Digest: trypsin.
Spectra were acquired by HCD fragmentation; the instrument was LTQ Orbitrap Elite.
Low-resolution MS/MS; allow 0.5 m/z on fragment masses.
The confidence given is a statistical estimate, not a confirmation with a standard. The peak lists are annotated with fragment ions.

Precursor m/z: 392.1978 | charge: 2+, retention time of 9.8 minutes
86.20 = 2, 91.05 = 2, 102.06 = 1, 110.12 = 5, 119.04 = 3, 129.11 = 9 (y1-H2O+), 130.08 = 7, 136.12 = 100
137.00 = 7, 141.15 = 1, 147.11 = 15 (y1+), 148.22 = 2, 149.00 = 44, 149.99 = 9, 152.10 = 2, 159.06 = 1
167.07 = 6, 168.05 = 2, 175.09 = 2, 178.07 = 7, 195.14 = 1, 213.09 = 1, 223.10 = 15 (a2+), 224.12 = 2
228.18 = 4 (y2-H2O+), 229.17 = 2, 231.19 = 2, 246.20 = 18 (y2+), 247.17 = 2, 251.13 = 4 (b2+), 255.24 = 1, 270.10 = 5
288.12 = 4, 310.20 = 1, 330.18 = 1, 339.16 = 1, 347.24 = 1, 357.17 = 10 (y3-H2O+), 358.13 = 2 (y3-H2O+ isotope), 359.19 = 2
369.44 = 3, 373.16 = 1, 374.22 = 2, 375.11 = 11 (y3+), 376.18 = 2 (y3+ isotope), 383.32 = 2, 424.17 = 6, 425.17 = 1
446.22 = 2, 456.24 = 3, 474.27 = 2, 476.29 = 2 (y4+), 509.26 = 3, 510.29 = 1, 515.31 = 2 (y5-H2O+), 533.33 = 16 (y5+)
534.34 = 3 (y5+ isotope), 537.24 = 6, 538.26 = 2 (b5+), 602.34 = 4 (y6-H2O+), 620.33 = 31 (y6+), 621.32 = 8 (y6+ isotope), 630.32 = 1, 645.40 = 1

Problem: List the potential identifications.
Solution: YSGTEVK
Confidence in the match: 99%

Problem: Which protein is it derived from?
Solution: Co-chaperonin GroES (groES, B8I5V9, Ruminiclostridium cellulolyticum), residues 69 to 75.